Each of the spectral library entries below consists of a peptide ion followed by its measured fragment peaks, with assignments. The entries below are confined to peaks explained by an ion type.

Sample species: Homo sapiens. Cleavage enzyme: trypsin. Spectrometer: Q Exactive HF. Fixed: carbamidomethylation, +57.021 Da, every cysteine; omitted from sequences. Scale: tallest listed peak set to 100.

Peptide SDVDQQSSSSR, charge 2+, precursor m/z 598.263
(894.385; 100)[y8] (523.245; 90)[y5] (203.065; 33)[b2]
(651.305; 28)[y6] (779.356; 23)[y7] (175.070; 19)[a2]
P(correct): 0.99